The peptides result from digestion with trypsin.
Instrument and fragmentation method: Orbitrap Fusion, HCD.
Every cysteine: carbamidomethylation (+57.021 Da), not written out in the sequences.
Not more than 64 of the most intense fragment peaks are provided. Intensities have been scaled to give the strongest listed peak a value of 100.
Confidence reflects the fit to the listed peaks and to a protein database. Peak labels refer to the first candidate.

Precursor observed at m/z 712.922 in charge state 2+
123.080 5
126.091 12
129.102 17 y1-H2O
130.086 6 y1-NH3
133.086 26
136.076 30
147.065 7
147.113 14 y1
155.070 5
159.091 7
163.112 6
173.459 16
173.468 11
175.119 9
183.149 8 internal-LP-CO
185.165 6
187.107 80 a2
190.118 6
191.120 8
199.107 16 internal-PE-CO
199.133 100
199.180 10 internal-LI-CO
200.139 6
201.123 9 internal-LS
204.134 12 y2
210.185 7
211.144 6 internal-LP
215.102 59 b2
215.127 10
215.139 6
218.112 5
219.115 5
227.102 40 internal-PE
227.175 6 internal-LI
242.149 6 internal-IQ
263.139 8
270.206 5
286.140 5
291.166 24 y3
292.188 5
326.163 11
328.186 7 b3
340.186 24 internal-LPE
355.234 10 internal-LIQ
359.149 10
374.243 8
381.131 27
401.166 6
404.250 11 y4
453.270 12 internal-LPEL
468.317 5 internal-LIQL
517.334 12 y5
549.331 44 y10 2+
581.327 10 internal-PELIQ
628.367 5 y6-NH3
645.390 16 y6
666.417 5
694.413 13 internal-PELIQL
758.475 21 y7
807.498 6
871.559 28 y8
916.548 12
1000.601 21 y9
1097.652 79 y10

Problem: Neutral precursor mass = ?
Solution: That works out to 1423.829 Da: (m/z − 1.00728) × 2.

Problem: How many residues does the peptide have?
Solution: 13 residues long.

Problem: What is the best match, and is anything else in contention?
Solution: DVLPELIQLLSGK
How sure: near certain
Next best: none

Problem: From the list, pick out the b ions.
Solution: b2 and b3.

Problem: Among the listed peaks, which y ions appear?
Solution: y1, y2, y3, y4, y5, y6, y7, y8, y9 and y10.

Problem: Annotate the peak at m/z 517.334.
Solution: At m/z 517.334: y5, corresponding to the last 5 residues (LLSGK), charge 1+.